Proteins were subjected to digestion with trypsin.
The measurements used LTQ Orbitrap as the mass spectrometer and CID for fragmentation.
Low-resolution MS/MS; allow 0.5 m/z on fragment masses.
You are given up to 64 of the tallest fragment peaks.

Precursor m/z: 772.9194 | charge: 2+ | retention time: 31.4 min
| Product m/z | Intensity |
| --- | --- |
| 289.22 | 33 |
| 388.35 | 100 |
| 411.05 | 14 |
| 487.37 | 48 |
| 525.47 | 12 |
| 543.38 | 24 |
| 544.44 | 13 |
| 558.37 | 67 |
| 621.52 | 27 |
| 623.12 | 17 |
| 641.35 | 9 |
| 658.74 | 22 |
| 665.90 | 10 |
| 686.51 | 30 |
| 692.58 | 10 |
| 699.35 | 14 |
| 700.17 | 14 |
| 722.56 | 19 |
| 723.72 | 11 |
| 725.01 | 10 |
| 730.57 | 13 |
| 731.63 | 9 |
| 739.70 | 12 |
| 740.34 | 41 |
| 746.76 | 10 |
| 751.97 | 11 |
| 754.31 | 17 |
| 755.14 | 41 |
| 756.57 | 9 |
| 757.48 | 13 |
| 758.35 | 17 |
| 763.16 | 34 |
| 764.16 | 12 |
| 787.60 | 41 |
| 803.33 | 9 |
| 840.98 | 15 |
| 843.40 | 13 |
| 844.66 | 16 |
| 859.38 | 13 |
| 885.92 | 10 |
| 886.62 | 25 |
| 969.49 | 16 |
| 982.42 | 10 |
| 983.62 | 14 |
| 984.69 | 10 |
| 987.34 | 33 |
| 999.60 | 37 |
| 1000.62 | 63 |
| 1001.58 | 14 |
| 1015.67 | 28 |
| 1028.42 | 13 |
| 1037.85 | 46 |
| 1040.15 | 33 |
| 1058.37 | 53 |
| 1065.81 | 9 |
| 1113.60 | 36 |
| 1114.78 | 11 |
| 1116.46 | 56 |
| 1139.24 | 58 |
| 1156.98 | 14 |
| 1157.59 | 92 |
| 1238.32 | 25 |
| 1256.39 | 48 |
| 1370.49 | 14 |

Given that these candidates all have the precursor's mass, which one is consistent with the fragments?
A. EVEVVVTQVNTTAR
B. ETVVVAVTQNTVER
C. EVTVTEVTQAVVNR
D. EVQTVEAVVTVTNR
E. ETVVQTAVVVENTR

EVTVTEVTQAVVNR, option C.

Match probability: 0.99
Assigned peaks:
289.22 y2
388.35 y3
487.37 y4
558.37 y5
641.35 b6-H2O
686.51 y6
740.34 b7-H2O
758.35 b7
787.60 y7
859.38 b8
886.62 y8
969.49 b9-H2O
987.34 b9
1015.67 y9
1058.37 b10
1116.46 y10
1157.59 b11